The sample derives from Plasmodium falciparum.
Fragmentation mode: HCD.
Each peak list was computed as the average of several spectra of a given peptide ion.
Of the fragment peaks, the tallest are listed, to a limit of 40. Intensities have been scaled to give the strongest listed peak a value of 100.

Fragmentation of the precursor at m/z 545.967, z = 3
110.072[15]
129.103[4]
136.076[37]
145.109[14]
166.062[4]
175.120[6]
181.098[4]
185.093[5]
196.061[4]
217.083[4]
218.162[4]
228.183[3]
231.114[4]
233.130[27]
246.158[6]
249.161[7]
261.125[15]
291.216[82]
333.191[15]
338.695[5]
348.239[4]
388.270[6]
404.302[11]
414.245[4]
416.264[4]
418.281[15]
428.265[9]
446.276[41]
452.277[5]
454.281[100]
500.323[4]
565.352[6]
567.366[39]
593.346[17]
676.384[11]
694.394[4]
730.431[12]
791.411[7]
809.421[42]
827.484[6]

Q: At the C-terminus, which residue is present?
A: It is lysine (K).

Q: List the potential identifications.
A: (+144.10)-TSIFTDPYIYK(+144.10)
Certainty: 99%
Other candidates: none

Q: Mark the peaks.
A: 291.22 y1 | 454.28 y2 | 567.37 y3 | 730.43 y4 | 827.48 y5 | 414.25 y5++ | 246.16 b1 | 333.19 b2 | 446.28 b3 | 593.35 b4 | 694.39 b5 | 809.42 b6 | 428.27 b3-H2O | 676.38 b5-H2O | 791.41 b6-H2O | 218.16 a1 | 418.28 a3 | 565.35 a4 | 217.08 internal-TD | 233.13 internal-PY-CO | 261.13 internal-PY | 136.08 Imm-Y | 145.11 intact tag

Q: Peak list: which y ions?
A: y1, y2, y3, y4 and y5.

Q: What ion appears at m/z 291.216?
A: The annotation at m/z 291.216 is y1, which stands for the last residue (K), charge 1+.